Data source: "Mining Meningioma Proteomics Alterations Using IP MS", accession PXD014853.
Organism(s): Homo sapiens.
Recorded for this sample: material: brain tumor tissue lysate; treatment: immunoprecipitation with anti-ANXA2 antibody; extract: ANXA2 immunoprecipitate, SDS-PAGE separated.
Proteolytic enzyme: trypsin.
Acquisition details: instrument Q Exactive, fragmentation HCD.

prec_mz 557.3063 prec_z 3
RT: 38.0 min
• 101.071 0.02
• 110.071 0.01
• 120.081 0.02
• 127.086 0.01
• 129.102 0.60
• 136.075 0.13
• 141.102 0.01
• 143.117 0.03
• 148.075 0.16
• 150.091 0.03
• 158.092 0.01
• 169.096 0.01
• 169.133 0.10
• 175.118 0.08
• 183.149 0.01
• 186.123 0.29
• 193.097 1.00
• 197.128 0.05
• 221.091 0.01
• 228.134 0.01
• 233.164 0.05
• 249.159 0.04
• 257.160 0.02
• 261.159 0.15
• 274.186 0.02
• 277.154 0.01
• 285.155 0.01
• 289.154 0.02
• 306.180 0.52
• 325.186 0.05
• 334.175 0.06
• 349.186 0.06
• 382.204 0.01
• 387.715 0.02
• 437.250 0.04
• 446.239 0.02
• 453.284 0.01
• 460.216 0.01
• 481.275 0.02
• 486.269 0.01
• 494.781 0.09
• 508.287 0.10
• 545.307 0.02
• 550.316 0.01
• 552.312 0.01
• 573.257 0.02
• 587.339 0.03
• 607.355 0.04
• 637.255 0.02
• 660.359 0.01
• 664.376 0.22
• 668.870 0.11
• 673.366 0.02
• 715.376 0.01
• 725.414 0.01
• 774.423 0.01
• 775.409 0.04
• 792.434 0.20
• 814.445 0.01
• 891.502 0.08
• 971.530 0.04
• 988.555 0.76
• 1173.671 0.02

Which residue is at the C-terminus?
Arginine, R.

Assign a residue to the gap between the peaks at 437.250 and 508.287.
Spacing 71.037 -> alanine (A), residue mass 71.037.

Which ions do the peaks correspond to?
175.118 (y1), 274.186 (y2), 437.250 (y3), 508.287 (y4), 607.355 (y5), 664.376 (y6), 792.434 (y7), 891.502 (y8), 988.555 (y9), 494.781 (y9++), 1173.671 (y11), 587.339 (y11++), 668.870 (y12++), 725.414 (y13++), 221.091 (b1), 334.175 (b2), 158.092 (y1-NH3), 257.160 (y2-NH3), 775.409 (y7-NH3), 971.530 (y9-NH3), 486.269 (y9-NH3++), 550.316 (y10-NH3++), 660.359 (y12-NH3++), 193.097 (a1), 306.180 (a2), 169.133 (internal PV-CO), 186.123 (internal GK), 197.128 (internal PV), 228.134 (internal VQ), 249.159 (internal IY-CO), 277.154 (internal IY), 285.155 (internal VQG), 325.186 (internal PVQ), 349.186 (internal YGK), 446.239 (internal YGKP), 453.284 (internal KPVQ), 481.275 (internal PVQGV), 552.312 (internal PVQGVA), 101.071 (imm. Q), 136.075 (imm. Y)

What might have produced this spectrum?
[Carbamidomethyl]-YIYGKPVQGVAYVR
Probability: 0.90
Also possible: n/a

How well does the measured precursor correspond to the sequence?
The theoretical value, m/z 557.3069, yields a relative error of -1.0 ppm.

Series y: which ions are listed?
y1, y2, y3, y4, y5, y6, y7, y8, y9, y11, y12 and y13.

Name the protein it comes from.
Complement C4-A (C4A, P0C0L4), residues 270 to 283 (not unique: other genes encoding it, 1).

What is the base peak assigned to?
The identity of the m/z 193.097 peak is a1: the first residue (Y), charge 1+, minus CO.